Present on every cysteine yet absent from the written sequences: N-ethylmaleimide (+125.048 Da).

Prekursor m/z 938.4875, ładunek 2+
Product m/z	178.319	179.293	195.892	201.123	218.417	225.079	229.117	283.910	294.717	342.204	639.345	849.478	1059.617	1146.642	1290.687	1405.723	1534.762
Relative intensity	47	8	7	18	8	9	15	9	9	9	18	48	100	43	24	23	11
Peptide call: DILEDGSSPLPIYTTVR
Match confidence: very strong
Next best: none close
Modifications: none
Observed mass: 1874.960 Da
Order not fixed by the main ion series: D1-I2, G6-S7, P9-L10, P11-I12, Y13-R17
Peak annotations: 201.123: a2; 229.117: b2; 342.204: b3; 639.345: y5; 849.478: y7; 1059.617: y9; 1146.642: y10; 1290.687: y12; 1405.723: y13; 1534.762: y14

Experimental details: The study covers Yarrowia lipolytica and Rhodotorula toruloides. Enzymatic digestion was performed using trypsin. The method of fragmentation was HCD.